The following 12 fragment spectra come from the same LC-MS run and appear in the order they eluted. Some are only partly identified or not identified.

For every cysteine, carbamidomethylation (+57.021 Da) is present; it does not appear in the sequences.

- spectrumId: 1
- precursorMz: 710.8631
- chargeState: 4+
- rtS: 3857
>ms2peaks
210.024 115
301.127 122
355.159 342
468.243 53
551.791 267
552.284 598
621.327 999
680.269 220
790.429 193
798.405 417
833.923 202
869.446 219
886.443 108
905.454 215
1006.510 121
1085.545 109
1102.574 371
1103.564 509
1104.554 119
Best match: AVKAEQSAKAEQPAADAAPTN(+0.98)GALATTEK (0.90)
Taxon: Pseudomonas putida | Residues the ladder does not order: A1-Q12, P13-D16, G22-K29
Assignments:
y8	790.429
y9	905.454
y10	1006.510
y11	1103.564
y11²⁺	552.284
b12²⁺	621.327
b16²⁺	798.405
b17²⁺	833.923
b18²⁺	869.446
y11-H2O	1085.545
internal EQP	355.159

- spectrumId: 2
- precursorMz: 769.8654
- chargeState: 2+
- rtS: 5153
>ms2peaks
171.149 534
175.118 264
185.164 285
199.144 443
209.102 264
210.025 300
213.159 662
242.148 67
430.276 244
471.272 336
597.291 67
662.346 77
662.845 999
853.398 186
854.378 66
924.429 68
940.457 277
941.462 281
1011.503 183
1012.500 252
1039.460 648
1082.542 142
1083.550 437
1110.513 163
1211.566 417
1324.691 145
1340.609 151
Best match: VVETAN(+0.98)AGNMYVNR (0.95)
Taxon: Pseudomonas putida | Residues the ladder does not order: G8-N13
Assignments:
y1	175.118
y7	853.398
y8	924.429
y9	1039.460
y10	1110.513
y11	1211.566
y12	1340.609
b2	199.144
b6-H2O	597.291
a2	171.149

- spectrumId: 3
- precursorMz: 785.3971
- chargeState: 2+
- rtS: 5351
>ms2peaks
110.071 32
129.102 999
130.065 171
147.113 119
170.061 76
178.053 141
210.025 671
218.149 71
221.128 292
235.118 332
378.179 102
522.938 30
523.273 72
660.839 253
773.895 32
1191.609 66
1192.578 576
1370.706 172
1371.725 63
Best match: TFKPERDGLFCAK selected as M+1 (0.90)
Taxon: Pseudomonas putida | Residues the ladder does not order: T1-F2, P4-F10
Assignments:
y1	147.113
y2	218.149
y3	378.179
y10	1192.578
y11²⁺	660.839
b10	1191.609
y1-H2O	129.102
a2	221.128

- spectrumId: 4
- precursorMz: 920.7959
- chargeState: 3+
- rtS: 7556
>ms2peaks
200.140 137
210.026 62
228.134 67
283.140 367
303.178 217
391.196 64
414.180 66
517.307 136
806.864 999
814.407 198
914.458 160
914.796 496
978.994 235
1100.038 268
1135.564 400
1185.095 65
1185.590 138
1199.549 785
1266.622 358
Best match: QVYVANQGSGQNPDDRVSIVDIQTR selected as M+1 (0.45) or QVYVANQGSGQNPDDRVSIVDLQTR selected as M+1 (0.45)
I/L variants: identical fragment masses.
Assignments for the first candidate:
y4	517.307
y18²⁺	978.994
y20²⁺	1100.038
y21²⁺	1135.564
y22²⁺	1185.095
y23²⁺	1266.622
b2	228.134
b3	391.196
a2	200.140
prec-H2O³⁺	914.458
prec-H2O³⁺ M+1	914.796
y22²⁺ M+1	1185.590

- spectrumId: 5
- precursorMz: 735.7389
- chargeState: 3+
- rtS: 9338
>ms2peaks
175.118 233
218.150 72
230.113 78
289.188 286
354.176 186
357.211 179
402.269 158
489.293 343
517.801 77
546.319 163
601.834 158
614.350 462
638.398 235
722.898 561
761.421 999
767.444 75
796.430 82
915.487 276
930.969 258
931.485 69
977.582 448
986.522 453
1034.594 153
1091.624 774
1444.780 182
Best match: KLN(+0.98)SAVFPGAQGGPLEHVIAAK (0.95)
Taxon: Pseudomonas putida | Residues the ladder does not order: K1-N3, S4-V6, P8-G9, P14-L15, H17-V18, A21-K22
Assignments:
y2	218.150
y3	289.188
y4	402.269
y6	638.398
y7	767.444
y9	977.582
y9²⁺	489.293
y10	1034.594
y10²⁺	517.801
y11	1091.624
y11²⁺	546.319
y15	1444.780
y15²⁺	722.898
y16²⁺	796.430
b3	357.211
b6	614.350
b7	761.421
b9	915.487
b10	986.522
y12-NH3²⁺	601.834
internal PGAQ	354.176

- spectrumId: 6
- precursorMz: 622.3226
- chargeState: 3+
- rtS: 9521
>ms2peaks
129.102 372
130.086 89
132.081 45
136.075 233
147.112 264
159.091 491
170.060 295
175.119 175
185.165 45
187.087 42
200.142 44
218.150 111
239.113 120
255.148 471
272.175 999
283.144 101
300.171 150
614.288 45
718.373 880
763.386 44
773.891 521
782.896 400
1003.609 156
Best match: WIEPYTETRLDELAK selected as M+1 (0.90)
Taxon: Pseudomonas putida | Residues the ladder does not order: W1-I2, P4-L13
Assignments:
y1	147.112
y2	218.150
y12²⁺	718.373
y13²⁺	782.896
b2	300.171
y1-H2O	129.102
y1-NH3	130.086
y13-H2O²⁺	773.891
a2	272.175
immonium Y	136.075
immonium W	159.091

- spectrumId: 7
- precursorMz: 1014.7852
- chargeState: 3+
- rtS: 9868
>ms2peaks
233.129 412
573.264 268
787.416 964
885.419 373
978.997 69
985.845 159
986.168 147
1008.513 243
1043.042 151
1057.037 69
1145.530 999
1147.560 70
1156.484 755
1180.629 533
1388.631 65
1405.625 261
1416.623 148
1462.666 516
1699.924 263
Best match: QVRDYDTYDPYYGPYPYGGVGYGGYR selected as M+1 (0.60)
Assignments:
y9	885.419
y11	1145.530
y11²⁺	573.264
y13	1405.625
y14	1462.666
b9	1156.484
y13-NH3	1388.631

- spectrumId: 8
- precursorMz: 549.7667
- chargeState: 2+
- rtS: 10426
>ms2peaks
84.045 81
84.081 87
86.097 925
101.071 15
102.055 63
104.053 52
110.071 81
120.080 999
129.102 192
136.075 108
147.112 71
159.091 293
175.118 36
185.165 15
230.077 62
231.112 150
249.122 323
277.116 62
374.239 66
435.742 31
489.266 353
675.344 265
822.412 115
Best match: EFFWN(+0.98)NIK (0.95)
Taxon: Pseudomonas putida | Residues the ladder does not order: E1-F2, N6-I7
Assignments:
y1	147.112
y3	374.239
y4	489.266
y5	675.344
y6	822.412
b2	277.116
y1-H2O	129.102
a1	102.055
a2	249.122
internal N(+0.98)N	230.077
immonium E-H2O	84.045
immonium K-NH3	84.081
immonium L/I	86.097
immonium F	120.080
immonium W	159.091

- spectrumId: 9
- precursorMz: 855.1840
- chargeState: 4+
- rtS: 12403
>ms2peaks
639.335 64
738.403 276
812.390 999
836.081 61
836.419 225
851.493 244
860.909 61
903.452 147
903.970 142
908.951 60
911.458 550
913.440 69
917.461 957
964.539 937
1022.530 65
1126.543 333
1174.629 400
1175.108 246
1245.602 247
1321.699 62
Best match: ETGVKPQIIVCDHADGLPLQGNYVFEDFVR selected as M+1 (0.60)
Assignments:
y6	812.390
y7	911.458
y10	1245.602
b16²⁺	860.909
b17²⁺	917.461
b19²⁺	1022.530
b23³⁺	836.081
b17-NH3²⁺	908.951
b23³⁺ M+1	836.419

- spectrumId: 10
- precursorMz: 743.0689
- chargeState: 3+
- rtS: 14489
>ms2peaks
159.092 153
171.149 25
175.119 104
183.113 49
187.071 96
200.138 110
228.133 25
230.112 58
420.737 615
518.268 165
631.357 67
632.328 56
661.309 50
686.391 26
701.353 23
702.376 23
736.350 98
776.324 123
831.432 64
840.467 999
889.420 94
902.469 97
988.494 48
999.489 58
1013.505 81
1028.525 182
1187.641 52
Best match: SAAMVQLLLGNVGMPGGGVNALR selected as M+2 (0.90)
Taxon: Pseudomonas putida | Residues the ladder does not order: S1-A3, M4-L7, L8-V12, G13-M14, P15-G16, G17-L22
Assignments:
y1	175.119
y7	686.391
y9	840.467
y9²⁺	420.737
y11	1028.525
b3	230.112
b7	701.353
internal VQ-CO	200.138
internal VQ	228.133

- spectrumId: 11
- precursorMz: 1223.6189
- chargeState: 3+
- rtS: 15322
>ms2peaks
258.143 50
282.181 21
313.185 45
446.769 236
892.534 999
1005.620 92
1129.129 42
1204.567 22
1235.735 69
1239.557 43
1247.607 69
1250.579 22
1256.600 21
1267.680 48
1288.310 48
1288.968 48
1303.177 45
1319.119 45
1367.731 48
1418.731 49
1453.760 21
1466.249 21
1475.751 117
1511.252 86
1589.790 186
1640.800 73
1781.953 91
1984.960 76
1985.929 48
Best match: LSGMTGTADTEAFEFQSIYGLNVMVIPPNKPLAR selected as M+1 (0.35) or LSGMTGTADTEAFEFQSIYGLN(+0.98)VMVIPPNKPLAR (0.15) or LSGMTGTADTEAFEFQ(+0.98)SIYGLNVMVIPPNKPLAR (0.10)
Assignments for the first candidate:
y8	892.534
y8²⁺	446.769
y9	1005.620
y11	1235.735
y20²⁺	1129.129
y29²⁺	1589.790
b3	258.143
y26-H2O²⁺	1466.249
internal PLA	282.181

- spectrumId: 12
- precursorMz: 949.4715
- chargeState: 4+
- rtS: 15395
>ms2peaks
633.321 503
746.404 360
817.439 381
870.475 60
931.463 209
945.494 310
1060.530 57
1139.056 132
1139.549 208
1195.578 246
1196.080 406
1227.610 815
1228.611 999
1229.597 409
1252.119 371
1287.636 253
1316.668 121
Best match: LLSSDERDAIEFQMQELRDLLAGTDGAAIEQQTK selected as M+3 (0.85)
Taxon: Pseudomonas putida | Residues the ladder does not order: L1-E11, F12-D19, G23-T24, G26-A27, E30-Q31, Q32-K34
Assignments:
y5	633.321
y6	746.404
y7	817.439
y9	945.494
y10	1060.530
b11	1229.597
b19²⁺	1139.056
b20²⁺	1195.578
b21²⁺	1252.119
b22²⁺	1287.636
b31³⁺	1139.549
y8-H2O	870.475
b20²⁺ M+1	1196.080

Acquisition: The biological material was derived from Pseudomonas putida KT2440. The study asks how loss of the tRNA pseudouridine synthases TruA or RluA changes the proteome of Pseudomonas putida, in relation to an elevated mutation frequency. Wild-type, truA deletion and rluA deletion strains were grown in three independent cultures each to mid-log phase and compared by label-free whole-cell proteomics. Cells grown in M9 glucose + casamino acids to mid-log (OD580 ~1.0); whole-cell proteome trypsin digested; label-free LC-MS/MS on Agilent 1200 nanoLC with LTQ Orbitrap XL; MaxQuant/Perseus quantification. Recorded for this sample: strain: PaW85 (KT2440 isogenic); material: whole cells; genotype: rluA deletion; medium: M9 glucose + casamino acids; time: mid-log phase. Proteolysis: trypsin. Run on LTQ Orbitrap XL.